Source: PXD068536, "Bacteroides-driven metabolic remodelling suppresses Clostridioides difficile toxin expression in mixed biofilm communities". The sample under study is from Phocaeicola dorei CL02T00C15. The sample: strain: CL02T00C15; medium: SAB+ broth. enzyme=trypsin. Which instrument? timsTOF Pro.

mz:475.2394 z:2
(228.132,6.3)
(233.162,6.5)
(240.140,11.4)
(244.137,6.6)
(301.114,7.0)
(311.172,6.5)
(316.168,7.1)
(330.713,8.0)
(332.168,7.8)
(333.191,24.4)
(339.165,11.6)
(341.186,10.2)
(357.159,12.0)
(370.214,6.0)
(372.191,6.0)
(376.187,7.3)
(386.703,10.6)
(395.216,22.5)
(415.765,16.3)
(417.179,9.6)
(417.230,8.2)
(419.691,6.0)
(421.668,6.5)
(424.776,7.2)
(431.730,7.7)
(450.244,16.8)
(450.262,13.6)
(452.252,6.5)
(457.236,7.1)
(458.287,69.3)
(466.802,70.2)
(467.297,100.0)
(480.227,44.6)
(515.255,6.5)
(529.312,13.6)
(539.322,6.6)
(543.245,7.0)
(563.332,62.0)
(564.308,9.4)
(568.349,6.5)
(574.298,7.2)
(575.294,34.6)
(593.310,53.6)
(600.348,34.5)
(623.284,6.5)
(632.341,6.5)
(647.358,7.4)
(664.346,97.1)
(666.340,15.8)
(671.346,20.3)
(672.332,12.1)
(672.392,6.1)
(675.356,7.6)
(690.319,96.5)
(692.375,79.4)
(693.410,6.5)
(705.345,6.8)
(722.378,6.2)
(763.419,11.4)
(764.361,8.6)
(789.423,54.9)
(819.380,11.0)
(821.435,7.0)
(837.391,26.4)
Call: EGVAIM(ox)WK
How sure: highly likely, 90%
Modified residues: oxidation on M6 | Formula: C43H68N10O12S | Monoisotopic mass: 948.4739 Da | Matched intensity: 23% | Cleavages seen: 5 of 7 | Residues the ladder does not order: E1-G2, W7-K8
Identified fragments:
y2: 333.191
y3: 480.227
y4: 593.310
y5: 664.346
y6: 763.419
y2-NH3: 316.168
y4-CH4SO: 529.312
y5-CH4SO: 600.348
b4-H2O: 339.165
b5-H2O: 452.252